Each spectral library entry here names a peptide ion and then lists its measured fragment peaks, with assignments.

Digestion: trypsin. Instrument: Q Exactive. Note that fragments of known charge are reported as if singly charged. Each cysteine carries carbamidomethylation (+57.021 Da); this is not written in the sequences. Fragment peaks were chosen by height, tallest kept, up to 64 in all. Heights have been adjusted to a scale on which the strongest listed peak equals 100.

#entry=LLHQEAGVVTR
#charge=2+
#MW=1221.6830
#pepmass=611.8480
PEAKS
101.071(8) [Q immonium]
110.071(100) [H immonium]
116.070(10)
127.038(7)
127.086(6)
129.102(12)
130.065(9)
130.086(8)
132.065(6)
136.076(6)
138.054(9)
138.065(11)
147.112(7)
155.080(10)
155.092(12)
158.092(4) [y1-NH3]
166.061(4)
171.076(7)
173.091(4)
175.118(32) [y1]
197.103(12)
199.180(5) [a2]
229.117(56)
234.122(4)
239.095(10)
240.095(5)
248.112(5)
249.098(16)
251.150(8)
259.139(9) [y2-NH3]
266.124(21)
268.129(6)
285.009(10)
286.140(5)
299.061(4)
325.149(4)
325.184(6)
346.223(4) [b3-H2O]
355.065(52)
364.233(31) [b3]
375.232(10) [y3]
399.188(4)
414.638(4)
496.236(13)
531.325(7) [y5]
553.255(4)
555.301(4) [y10^2]
571.242(7)
595.351(10)
602.356(16) [y6]
669.319(7)
713.390(4) [y7-H2O]
727.328(12)
731.400(50) [y7]
782.222(4)
824.376(4)
859.459(64) [y8]
922.459(5)
961.478(38)
994.445(18)
996.517(98)
996.524(10) [y9]
1077.429(4)
1192.372(4)
//
How sure: firm, 99%

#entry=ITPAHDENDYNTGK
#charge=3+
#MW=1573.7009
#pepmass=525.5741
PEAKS
102.056(5) [E immonium]
110.071(76) [H immonium]
115.017(3)
125.108(5)
129.066(9)
129.102(30) [y1-H2O]
130.086(19) [y1-NH3]
132.776(3)
136.076(27) [Y immonium]
136.975(3)
141.103(14) [int PA-CO]
142.123(70)
147.113(15) [y1]
152.107(10)
155.082(4)
169.097(5) [int PA]
169.134(6)
186.124(9) [y2-H2O]
187.144(100) [a2]
192.077(3)
197.489(3)
204.134(29) [y2]
209.104(10) [int AH]
215.139(41) [b2]
216.098(4) [int NT]
240.098(4)
253.093(20) [int HD]
278.116(3)
305.182(31) [y3]
306.156(7) [int PAH]
324.131(6) [int AHD]
341.220(3)
390.149(8)
402.200(5) [y4-NH3]
419.226(9) [y4]
421.181(9) [int PAHD]
582.285(12) [y5]
614.746(4)
632.264(14) [y11^2]
672.275(4) [y12-NH3^2]
731.309(8) [y13^2]
779.293(4)
811.335(3)
940.390(7) [y8]
1038.389(4) [y9-NH3]
1055.423(16) [y9]
1135.687(4)
1174.468(16) [y10-H2O]
1192.482(78) [y10]
1273.503(10)
1360.571(38) [y12]
//
How sure: firm, 99%

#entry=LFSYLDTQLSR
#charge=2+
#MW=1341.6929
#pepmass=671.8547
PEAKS
101.071(4) [Q immonium]
101.554(2)
103.055(2)
110.071(7)
120.081(100) [F immonium]
129.065(2)
129.102(10)
130.066(1)
130.086(4)
136.075(26) [Y immonium]
147.112(9)
175.118(8) [y1]
201.123(7) [int LS]
205.097(3)
217.135(3)
223.107(16) [int SY-CO]
229.116(5) [int LD]
230.111(2) [int TQ]
231.112(5)
233.164(76) [a2]
235.107(6) [int FS]
248.140(2)
249.159(5)
251.102(7) [int SY]
254.149(5)
261.159(30) [b2]
262.151(5) [y2]
302.391(2)
310.177(3)
321.343(2)
325.187(4)
330.179(8) [b3-H2O]
346.180(2)
348.191(8) [b3]
380.158(3)
503.294(2) [y4]
581.307(3)
604.339(31) [y5]
716.412(4)
719.365(37) [y6]
829.521(2)
832.445(27) [y7]
973.560(4)
981.470(2)
995.493(12)
1064.520(3) [b9-NH3]
1082.545(59) [y9]
//
How sure: firm, 99%

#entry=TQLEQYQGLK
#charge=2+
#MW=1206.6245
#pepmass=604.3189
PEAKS
101.071(18) [Q immonium]
102.055(13) [E immonium]
104.053(25)
110.071(19)
119.081(82)
120.080(23)
129.065(8)
129.102(36) [y1-H2O]
130.086(24) [y1-NH3]
136.075(34) [Y immonium]
142.068(12)
147.112(39) [y1]
175.119(6)
178.050(5)
185.091(5)
186.086(5) [int QG]
187.089(33)
189.086(6)
190.070(6)
191.117(8)
195.075(37)
197.128(7)
199.070(5)
199.107(5)
202.118(5) [a2]
204.134(5)
212.102(17) [b2-H2O]
213.085(9) [b2-NH3]
215.138(5) [int LE-CO]
216.097(5)
217.081(6)
218.149(9)
227.102(7)
230.112(100) [b2]
233.127(5)
235.091(20)
240.096(5) [int EQ-H2O]
243.133(7) [int LE]
258.107(7) [int EQ]
263.086(6)
265.118(6)
279.132(5)
284.122(12)
292.128(11) [int QY]
317.217(20) [y3]
343.195(6) [b3]
371.191(8) [int QLE]
403.158(5)
428.250(9) [y4-NH3]
445.276(8) [y4]
487.250(5)
523.248(11)
608.336(22) [y5]
642.375(16)
719.366(12) [y6-NH3]
736.391(12) [y6]
819.385(5)
848.423(5)
865.440(19) [y7]
866.425(9)
944.495(14)
948.431(5) [b8]
978.523(55) [y8]
1088.570(8) [y9-H2O]
//
How sure: firm, 99%

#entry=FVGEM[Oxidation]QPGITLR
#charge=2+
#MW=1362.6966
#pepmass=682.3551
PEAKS
101.071(4) [Q immonium]
102.055(2) [E immonium]
103.054(4)
110.071(7)
120.048(2)
120.080(79) [F immonium]
129.102(14)
130.086(3)
136.075(7)
141.065(4)
147.112(5)
155.081(3) [int PG]
158.092(3) [y1-NH3]
159.076(3) [int GE-CO]
159.091(2)
159.112(2)
165.068(8)
166.085(4)
169.096(3)
173.128(4)
175.118(22) [y1]
187.071(8) [int GE]
187.143(4) [int IT-CO]
195.075(3)
201.122(5)
212.102(2)
213.087(2)
215.138(2) [int IT]
219.148(70) [a2]
234.048(2)
247.143(18) [b2]
259.074(4) [int EM[Oxidation]-H2O]
270.108(2)
276.101(10) [int M[Oxidation]Q]
277.084(2) [int EM[Oxidation]]
282.179(2)
286.136(3) [int VGE]
288.201(6) [y2]
303.213(14)
304.164(6) [b3]
316.093(5) [int GEM[Oxidation]-H2O]
328.708(2) [y6^2]
334.104(10) [int GEM[Oxidation]]
347.131(3)
351.130(4)
351.201(4)
389.249(17) [y3]
559.354(8) [y5]
639.375(3) [y6-NH3]
656.405(100) [y6]
704.389(3)
767.447(7)
784.461(21) [y7]
816.469(3)
832.461(3)
867.501(11) [y8-CH4SO]
868.491(4)
896.463(9)
904.428(2)
931.493(16) [y8]
1036.536(5)
1053.564(34) [y10-CH4SO]
1061.536(5)
1117.558(22) [y10]
//
How sure: firm, 99%